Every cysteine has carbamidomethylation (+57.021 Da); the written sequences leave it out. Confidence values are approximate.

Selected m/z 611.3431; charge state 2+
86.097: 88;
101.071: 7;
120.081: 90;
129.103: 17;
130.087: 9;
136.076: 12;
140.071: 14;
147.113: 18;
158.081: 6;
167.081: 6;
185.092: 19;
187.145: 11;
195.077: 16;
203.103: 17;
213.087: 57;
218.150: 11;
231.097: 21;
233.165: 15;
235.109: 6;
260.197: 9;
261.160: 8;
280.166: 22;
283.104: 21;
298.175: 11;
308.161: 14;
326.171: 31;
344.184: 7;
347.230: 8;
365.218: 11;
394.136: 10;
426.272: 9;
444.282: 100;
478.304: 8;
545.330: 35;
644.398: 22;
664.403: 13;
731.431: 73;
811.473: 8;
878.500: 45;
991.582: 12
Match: ETLFSVTPSLK 99%
Mods: none
Molecular formula: C56H92N12O18
Theoretical neutral mass: 1220.6653 Da
Precursor error: +5.2 ppm
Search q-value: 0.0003
Peak labels: y1 = 147.113, y2 = 260.197, y3 = 347.230, y4 = 444.282, y5 = 545.330, y6 = 644.398, y7 = 731.431, y8 = 878.500, y9 = 991.582, b2 = 231.097, b3 = 344.184, y1-H2O = 129.103, y1-NH3 = 130.087, y4-H2O = 426.272, b2-H2O = 213.087, b3-H2O = 326.171, a2 = 203.103, internal PS-H2O = 167.081, internal PS = 185.092, internal LF-CO = 233.165, internal FS = 235.109, internal LF = 261.160, internal VTP-H2O = 280.166, internal VTP = 298.175, imm L/I = 86.097, imm F = 120.081

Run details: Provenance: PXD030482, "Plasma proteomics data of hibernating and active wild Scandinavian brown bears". The sample was prepared from Ursus arctos arctos. Sample details: material: blood plasma (EDTA); extract: 50K MWCO filter permeate. The proteins had been digested by trypsin. Acquisition details: instrument Q Exactive HF, fragmentation HCD.